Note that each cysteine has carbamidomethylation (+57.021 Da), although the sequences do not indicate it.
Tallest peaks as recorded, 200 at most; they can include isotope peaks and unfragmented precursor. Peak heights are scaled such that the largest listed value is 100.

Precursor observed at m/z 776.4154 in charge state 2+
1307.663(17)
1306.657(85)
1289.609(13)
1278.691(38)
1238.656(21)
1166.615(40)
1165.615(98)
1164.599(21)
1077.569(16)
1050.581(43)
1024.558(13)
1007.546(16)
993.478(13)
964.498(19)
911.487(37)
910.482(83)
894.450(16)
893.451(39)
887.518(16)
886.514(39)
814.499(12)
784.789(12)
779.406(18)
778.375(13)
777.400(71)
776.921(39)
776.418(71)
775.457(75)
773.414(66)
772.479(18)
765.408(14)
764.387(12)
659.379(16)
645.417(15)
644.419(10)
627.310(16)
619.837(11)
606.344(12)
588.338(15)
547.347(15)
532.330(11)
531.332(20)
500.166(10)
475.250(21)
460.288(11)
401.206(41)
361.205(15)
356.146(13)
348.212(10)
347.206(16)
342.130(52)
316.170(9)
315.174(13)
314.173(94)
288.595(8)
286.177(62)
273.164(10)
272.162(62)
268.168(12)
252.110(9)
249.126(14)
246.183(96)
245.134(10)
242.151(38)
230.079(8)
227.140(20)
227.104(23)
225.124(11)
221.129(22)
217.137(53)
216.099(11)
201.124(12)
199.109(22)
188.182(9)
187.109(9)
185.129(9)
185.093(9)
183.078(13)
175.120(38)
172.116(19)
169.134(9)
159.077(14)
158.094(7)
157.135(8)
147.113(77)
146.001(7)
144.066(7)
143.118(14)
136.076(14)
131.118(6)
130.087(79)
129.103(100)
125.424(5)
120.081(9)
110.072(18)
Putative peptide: [+42.0106]-TGLSQLHNALNDVK
Confidence: secure, 99%
Molecular formula: C66H110N20O23; Mass error: +7.1 ppm; Share of listed intensity explained: 52%; Source protein: Exocyst complex component 3 (EXOC3, O60645)
What each peak is: 129.103 [y1-18]; 246.183 [y2]; 314.173 [b3]; 1306.657 [b12]; 910.482 [y8]; 130.087 [y1-17]; 147.113 [y1]; 776.418 [parent(2+)]; 773.414 [y7]; 286.177 [a3]; 401.206 [b4]; 893.451 [b8]; 776.921 [parent(2+) isotope]; 242.151 [internal QL]; 911.487 [y8 isotope]; 475.250 [y4]; 1238.656 [y11]; 964.498 [b9]; 779.406 [b7]; 110.072 [imm(H)]; 1307.663 [b12 isotope]; 894.450 [b8 isotope]; 1077.569 [b10]; 659.379 [y6]; 588.338 [y5]; 361.205 [y3]; 183.078 [b2-18]; 315.174 [b3 isotope]; 1289.609 [b12-17]; 201.124 [internal LS]; 619.837 [y11(2+)]; 216.099 [internal SQ]; 252.110 [internal HN]; 185.129 [internal AL]; 157.135 [internal AL-28]; 230.079 [internal ND]; 144.066 [b1]

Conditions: Derived from Homo sapiens. Digested with trypsin. The peptide ions were fragmented by HCD.